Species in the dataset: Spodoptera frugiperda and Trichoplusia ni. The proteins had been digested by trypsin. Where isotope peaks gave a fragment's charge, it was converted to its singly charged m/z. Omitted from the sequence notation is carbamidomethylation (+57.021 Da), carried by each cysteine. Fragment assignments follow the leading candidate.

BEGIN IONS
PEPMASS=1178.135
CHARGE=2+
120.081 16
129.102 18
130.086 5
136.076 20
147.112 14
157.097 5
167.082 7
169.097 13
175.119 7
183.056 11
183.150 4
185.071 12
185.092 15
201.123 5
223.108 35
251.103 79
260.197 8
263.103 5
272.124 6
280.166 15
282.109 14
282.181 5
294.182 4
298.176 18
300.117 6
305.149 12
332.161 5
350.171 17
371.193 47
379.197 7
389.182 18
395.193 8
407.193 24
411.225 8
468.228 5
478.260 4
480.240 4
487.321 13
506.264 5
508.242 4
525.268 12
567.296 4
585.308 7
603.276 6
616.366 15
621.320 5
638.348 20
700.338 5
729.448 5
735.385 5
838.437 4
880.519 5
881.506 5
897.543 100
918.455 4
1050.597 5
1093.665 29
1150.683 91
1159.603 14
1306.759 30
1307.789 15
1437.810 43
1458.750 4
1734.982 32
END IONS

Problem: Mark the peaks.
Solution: y1 +K = 147.11, y2 +L = 260.20, y4 +NL = 487.32, y5 +E = 616.37, y6 +I = 729.45, y8 +PA = 897.54, y10 +PV = 1093.67, y11 +G = 1150.68, y13 +GV = 1306.76, y14 +M = 1437.81, y17 +PSI = 1734.98, b2 +SY = 251.10, b3 +V = 350.17, b4 +G = 407.19, b5 +V = 506.26, b9 = 918.46, y1-H2O = 129.10, y1-NH3 = 130.09, y8-NH3 = 880.52, b3-H2O = 332.16, b4-H2O = 389.18, b6-H2O = 603.28, b7-H2O = 700.34, a2 = 223.11, a4 = 379.20, int VG = 157.10, int PS-H2O = 167.08, int PA = 169.10, int PS = 185.09, int SI = 201.12, int GVD = 272.12, int PSI-H2O = 280.17, int DPS-H2O = 282.11, int PAI = 282.18, int PVP = 294.18, int PSI = 298.18, int DPS = 300.12, int VGVD = 371.19, int PAIE = 411.23, int PAIEN = 525.27, int PSIMGV = 585.31, int PAIENL = 638.35, imm Y = 136.08

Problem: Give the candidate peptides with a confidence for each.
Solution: SYVGVDPSIMGVGPVPAIENLLK
Probability: 99%

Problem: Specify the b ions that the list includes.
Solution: b2, b3, b4, b5 and b9.

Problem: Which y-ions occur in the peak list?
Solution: y1, y2, y4, y5, y6, y8, y10, y11, y13, y14 and y17.

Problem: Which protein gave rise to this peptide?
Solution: 3-ketoacyl-CoA thiolase, mitochondrial-like (LOC118265763, A0A9R0CZF8, Spodoptera frugiperda), residues 283 to 305 (shared; other genes: 2).